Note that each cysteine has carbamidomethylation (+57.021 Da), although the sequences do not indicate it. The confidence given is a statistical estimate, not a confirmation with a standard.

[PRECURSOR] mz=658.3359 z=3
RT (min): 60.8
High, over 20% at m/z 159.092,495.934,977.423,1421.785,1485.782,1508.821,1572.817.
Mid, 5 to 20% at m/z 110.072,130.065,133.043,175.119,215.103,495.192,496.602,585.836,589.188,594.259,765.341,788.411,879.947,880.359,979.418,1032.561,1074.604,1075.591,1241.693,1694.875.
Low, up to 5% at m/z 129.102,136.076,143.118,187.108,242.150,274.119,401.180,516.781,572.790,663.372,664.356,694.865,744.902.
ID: VDWSPM[+15.9949]AGITGTRPVVDR
Confidence: 0.90
Elemental formula: C85H137N25O27S; Monoisotopic mass: 1971.9836 Da; Precursor mass error: +1.1 ppm; Bond coverage: 7 of 17; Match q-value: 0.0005; From protein: Tektin (Tektin-A, Q9V3M9); Location: 164-181; Species: Drosophila melanogaster; Order not shown by the fragments: V1-D2, G8-D17
Ions assigned:
159.092: W immonium
175.119: y1
187.108: a2
215.103: b2
242.150: internal-AGI
401.180: b3
585.836: y11++
694.865: y13++
879.947: y16++
1241.693: y12
1421.785: y14-CH4SO
1485.782: y14
1508.821: y15-CH4SO
1572.817: y15
Probable co-eluting peptide: M[+15.9949]AEFVGSCVPDCTDLEK, 3+, precursor 658.62. Ions: b4 495.192, b5 594.259, y6 765.341, y8 977.423

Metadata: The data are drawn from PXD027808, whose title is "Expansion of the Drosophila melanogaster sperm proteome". Organism: Drosophila melanogaster. Proteomic analysis of sperm isolated from seminal vesicles of Drosophila melanogaster males to expand the sperm proteome. Sperm came from 7-day-old virgin and mated males, about 300 males pooled per replicate, with two biological replicates per condition planned. Experimental condition: strain: w1118; material: sperm from seminal vesicles; time: 7 days old; medium: cornmeal medium. Digestion enzyme: trypsin. The instrument in this experiment was Q Exactive.